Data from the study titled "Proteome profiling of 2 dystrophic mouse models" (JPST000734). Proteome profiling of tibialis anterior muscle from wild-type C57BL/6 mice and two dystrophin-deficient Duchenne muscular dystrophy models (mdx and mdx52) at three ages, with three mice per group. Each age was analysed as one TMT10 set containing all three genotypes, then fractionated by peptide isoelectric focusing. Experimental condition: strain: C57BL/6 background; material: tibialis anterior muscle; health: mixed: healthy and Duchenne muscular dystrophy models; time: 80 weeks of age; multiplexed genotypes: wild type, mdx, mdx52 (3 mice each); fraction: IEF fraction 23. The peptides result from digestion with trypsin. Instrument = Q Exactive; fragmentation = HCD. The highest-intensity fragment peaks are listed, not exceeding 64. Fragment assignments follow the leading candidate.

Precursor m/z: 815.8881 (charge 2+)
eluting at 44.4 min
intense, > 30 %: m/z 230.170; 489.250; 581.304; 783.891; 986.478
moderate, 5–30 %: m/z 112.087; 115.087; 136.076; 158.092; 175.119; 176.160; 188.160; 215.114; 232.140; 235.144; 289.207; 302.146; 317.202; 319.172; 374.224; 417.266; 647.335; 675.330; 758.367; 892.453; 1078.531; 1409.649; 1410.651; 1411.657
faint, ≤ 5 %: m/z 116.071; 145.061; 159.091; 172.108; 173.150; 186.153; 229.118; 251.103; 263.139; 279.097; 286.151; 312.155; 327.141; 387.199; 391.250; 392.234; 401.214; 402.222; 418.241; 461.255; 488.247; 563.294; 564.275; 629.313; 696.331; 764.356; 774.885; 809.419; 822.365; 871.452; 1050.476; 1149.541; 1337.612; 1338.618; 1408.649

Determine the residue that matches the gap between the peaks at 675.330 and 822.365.
For a gap of 147.035, the match is methionine (M) with oxidation, with residue mass 147.035.

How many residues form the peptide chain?
It has 12 residues.

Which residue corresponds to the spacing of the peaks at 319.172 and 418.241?
They sit 99.069 apart, and that matches valine (V) (residue mass 99.068).

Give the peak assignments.
y1 +R = 175.12, y2 +G = 232.14, y3 +S = 319.17, y4 +V = 418.24, y5 +Y = 581.30, y6 +D = 696.33, y7 +I = 809.42, b1 +[+229.1629]-S = 317.20, b2 +G = 374.22, b3 +D = 489.25, b4 +W = 675.33, b5 +M[+15.9949] = 822.37, b7 +ID = 1050.48, y1-NH3 = 158.09, y2-NH3 = 215.11, y3-NH3 = 302.15, y4-NH3 = 401.21, y5-H2O = 563.29, y5-NH3 = 564.28, y8-CH4SO = 892.45, y9-CH4SO = 1078.53, b5-CH4SO = 758.37, b6-CH4SO = 871.45, b7-CH4SO = 986.48, b8-CH4SO = 1149.54, a1 = 289.21, a3 = 461.26, a4 = 647.34, prec-CH4SO++ = 783.89, int. SG = 145.06, int. ID = 229.12, int. YV-CO = 235.14, int. DY-CO = 251.10, int. YV = 263.14, int. DY = 279.10, immonium R-NH3 = 112.09, immonium Y = 136.08, immonium W = 159.09, intact tag = 230.17

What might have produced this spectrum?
{"[+229.1629]-SGDWM[+15.9949]IDYVSGR": "firm"}

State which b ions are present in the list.
b1, b2, b3, b4, b5 and b7.